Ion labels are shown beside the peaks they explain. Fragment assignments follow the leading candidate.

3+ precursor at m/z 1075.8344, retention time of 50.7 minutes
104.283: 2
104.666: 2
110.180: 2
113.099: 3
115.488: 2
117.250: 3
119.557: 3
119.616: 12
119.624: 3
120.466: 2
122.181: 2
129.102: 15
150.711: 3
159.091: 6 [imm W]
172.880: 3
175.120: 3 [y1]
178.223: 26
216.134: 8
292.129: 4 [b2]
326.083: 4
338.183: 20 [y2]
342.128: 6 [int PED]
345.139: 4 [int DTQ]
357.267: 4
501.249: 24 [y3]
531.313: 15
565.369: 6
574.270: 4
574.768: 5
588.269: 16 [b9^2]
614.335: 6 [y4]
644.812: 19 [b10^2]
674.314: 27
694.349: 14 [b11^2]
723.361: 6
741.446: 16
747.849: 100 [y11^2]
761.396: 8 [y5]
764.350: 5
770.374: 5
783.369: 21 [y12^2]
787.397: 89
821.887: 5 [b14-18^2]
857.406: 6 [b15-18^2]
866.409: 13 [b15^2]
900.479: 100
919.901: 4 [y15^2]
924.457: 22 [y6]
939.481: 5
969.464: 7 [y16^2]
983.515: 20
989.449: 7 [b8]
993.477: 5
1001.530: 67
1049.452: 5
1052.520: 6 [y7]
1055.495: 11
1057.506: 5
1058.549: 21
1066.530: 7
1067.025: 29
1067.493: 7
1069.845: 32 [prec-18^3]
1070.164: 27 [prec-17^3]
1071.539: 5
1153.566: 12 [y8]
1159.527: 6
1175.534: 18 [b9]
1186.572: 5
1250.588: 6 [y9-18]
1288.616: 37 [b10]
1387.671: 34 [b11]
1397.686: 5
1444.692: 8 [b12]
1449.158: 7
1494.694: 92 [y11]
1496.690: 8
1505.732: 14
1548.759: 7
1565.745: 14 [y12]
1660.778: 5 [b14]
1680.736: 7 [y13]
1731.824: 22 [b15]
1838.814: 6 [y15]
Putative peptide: YQVSLHC[Carbamidomethyl]TWLVGTDAPEDTQYFLYYR [firm]
Mods: carbamidomethylation on C7
Mass error: -3.1 ppm
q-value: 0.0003
Observed mass: 3224.481 Da
Peptide ends: one end was not made by the enzyme
Order taken from the database: Y1-Q2, V3-T8, P16-D18

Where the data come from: Sample details: run type: standard; material: synthetic tryptic peptide pool. Which instrument and fragmentation? Orbitrap Fusion ETD and HCD. Origin: chemical peptide synthesis.